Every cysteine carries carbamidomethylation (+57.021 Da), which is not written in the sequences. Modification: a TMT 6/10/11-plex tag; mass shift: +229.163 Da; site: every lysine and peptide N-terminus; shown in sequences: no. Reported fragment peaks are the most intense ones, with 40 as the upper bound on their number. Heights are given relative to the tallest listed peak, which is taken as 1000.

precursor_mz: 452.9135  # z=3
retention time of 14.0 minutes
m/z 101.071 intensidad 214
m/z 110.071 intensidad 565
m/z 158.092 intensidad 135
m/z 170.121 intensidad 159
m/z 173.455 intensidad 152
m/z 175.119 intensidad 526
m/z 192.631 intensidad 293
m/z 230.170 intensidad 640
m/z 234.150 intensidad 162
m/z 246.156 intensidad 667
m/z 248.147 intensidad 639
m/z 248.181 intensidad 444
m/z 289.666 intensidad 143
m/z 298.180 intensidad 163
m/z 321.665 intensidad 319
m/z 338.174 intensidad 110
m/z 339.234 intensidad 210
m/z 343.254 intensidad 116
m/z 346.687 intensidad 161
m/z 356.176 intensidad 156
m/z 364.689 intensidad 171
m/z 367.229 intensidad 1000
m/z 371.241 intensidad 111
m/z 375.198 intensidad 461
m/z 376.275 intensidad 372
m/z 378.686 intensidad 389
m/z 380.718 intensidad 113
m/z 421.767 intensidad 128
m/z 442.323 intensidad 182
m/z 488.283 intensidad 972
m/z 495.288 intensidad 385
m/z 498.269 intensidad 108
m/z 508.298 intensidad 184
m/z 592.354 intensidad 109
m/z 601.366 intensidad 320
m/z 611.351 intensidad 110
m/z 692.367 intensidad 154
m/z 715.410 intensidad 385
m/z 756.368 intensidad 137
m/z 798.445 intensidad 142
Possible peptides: {"HQM[Oxidation]NLLEAR": "99%"}
Modified residues: oxidation on M3
Calculated mass: 1355.7183 Da
Precursor error: +0.3 ppm
Bond coverage: 8 of 8
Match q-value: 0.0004
Protein: Adenylate kinase 9 (AK9, Q5TCS8)
Protein's organism: Homo sapiens
Neutral mass: 1355.719 Da
Matched peaks: y1 (175.119), y2 (246.156), y3 (375.198), y4 (488.283), y5 (601.366), y6 (715.410), b1 (367.229), b2 (495.288), b2 2+ (248.147), b3 2+ (321.665), b4 (756.368), b4 2+ (378.686), y1-NH3 (158.092), y7-CH4SO (798.445), b4-CH4SO (692.367), a1 (339.234), immonium Q (101.071), immonium H (110.071), intact tag (230.170)

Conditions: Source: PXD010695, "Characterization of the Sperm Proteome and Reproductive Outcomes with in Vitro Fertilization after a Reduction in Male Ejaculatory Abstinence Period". Derived from Homo sapiens. Proteins were proteolysed with trypsin. Instrument used: Orbitrap Fusion. Fragmentation used: HCD.